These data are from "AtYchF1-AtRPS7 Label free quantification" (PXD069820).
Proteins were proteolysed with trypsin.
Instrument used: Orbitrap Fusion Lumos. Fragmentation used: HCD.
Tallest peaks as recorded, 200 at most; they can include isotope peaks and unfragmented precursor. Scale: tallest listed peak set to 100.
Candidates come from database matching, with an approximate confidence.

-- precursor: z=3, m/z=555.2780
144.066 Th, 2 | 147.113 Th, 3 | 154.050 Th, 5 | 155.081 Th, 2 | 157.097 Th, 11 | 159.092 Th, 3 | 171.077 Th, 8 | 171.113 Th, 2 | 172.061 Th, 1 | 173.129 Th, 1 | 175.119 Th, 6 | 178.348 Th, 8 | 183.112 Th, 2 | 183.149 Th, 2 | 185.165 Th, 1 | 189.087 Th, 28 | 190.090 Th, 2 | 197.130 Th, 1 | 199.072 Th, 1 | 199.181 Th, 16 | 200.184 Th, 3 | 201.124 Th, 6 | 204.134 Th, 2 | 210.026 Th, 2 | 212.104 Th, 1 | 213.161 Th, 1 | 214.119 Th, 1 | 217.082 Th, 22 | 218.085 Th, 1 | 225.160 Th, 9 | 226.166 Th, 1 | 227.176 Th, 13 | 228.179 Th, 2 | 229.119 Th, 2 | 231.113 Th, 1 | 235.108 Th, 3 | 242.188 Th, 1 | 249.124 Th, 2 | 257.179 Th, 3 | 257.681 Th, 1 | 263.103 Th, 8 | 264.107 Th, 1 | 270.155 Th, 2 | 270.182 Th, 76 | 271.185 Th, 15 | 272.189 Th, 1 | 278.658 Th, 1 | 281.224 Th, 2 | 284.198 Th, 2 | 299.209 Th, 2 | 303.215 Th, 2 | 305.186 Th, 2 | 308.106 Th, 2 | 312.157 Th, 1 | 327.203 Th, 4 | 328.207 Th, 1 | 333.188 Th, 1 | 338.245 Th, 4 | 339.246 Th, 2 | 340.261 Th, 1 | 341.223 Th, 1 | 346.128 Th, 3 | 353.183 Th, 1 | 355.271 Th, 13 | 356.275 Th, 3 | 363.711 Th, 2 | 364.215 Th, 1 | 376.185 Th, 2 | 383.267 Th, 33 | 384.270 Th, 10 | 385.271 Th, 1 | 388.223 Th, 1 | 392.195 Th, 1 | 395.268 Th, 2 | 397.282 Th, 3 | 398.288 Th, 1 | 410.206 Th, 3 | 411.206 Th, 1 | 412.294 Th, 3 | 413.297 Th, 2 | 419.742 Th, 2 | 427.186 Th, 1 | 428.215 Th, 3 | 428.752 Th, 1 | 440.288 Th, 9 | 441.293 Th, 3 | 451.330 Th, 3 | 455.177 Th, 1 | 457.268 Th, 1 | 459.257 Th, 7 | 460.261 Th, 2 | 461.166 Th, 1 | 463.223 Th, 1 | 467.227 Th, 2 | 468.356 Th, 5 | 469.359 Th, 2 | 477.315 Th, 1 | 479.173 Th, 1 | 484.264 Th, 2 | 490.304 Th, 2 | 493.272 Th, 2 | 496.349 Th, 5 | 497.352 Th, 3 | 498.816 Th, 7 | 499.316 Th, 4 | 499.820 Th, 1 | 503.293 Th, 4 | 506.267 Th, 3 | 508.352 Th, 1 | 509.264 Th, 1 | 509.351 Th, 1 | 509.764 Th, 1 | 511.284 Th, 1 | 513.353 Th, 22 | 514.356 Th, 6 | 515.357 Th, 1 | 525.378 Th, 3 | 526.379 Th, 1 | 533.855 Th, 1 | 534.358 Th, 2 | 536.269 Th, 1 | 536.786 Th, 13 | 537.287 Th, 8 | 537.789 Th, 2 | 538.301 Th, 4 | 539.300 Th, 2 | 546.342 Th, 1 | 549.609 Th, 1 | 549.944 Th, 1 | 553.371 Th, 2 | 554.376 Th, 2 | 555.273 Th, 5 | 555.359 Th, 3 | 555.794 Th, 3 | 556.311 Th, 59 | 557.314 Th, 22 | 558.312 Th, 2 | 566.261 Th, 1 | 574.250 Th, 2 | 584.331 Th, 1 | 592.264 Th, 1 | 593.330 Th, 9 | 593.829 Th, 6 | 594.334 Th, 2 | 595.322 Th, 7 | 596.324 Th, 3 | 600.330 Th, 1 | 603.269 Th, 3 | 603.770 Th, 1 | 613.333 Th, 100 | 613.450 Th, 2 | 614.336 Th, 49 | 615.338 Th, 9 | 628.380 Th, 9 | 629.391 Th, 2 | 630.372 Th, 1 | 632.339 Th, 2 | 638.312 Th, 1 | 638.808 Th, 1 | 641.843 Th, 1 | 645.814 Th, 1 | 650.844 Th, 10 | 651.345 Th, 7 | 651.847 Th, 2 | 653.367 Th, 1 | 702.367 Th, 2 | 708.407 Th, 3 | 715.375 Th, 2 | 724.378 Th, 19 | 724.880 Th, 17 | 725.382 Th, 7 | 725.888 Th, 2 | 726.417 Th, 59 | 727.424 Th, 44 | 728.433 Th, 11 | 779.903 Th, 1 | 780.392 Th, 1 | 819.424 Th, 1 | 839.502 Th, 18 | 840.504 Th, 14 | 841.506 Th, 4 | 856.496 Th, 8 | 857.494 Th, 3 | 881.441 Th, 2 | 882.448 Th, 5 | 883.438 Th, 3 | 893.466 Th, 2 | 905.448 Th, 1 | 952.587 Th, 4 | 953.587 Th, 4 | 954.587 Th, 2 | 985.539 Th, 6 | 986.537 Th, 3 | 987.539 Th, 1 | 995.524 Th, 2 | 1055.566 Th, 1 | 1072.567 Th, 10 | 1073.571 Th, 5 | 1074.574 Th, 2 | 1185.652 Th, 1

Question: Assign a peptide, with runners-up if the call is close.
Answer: SEFDLSEEVDPIKR
Assignment confidence: almost certain

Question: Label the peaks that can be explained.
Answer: 175.119 y1; 189.087 a2; 190.090 a2 M+1; 199.072 b2-H2O; 217.082 b2; 218.085 b2 M+1; 257.179 y4 2+; 257.681 y4 2+ M+1; 303.215 y2; 312.157 internal-VDP; 346.128 internal-SEE; 376.185 internal-FDL; 398.288 y3-H2O; 419.742 y7-H2O 2+; 428.752 y7 2+; 461.166 b4-H2O; 463.223 internal-FDLS; 484.264 y8-H2O 2+; 493.272 y8 2+; 513.353 y4; 514.356 y4 M+1; 515.357 y4 M+2; 536.786 y9 2+; 537.287 y9 2+ M+1; 537.789 y9 2+ M+2; 549.609 prec-NH3 3+; 549.944 prec-NH3 3+ M+1; 574.250 b5-H2O; 584.331 y10-H2O 2+; 592.264 b5; 593.330 y10 2+; 593.829 y10 2+ M+1; 594.334 y10 2+ M+2; 628.380 y5; 641.843 y11-H2O 2+; 650.844 y11 2+; 651.345 y11 2+ M+1; 651.847 y11 2+ M+2; 715.375 y12-H2O 2+; 724.378 y12 2+; 724.880 y12 2+ M+1; 725.382 y12 2+ M+2; 725.888 y12 2+ M+3; 780.392 y13-NH3 2+; 856.496 y7; 857.494 y7 M+1; 985.539 y8; 986.537 y8 M+1; 987.539 y8 M+2; 1072.567 y9; 1073.571 y9 M+1; 1074.574 y9 M+2; 1185.652 y10
Apparently also in the isolation window: GVLLIGPPGTGK/2 at m/z 554.84, with 147.113 y1; 157.097 b2; 204.134 y2; 270.182 b3; 305.186 y3; 383.267 b4; 459.257 y5; 496.349 b5; 553.371 b6; 556.311 y6; 613.333 y7; 726.417 y8; 839.502 y9; 952.587 y10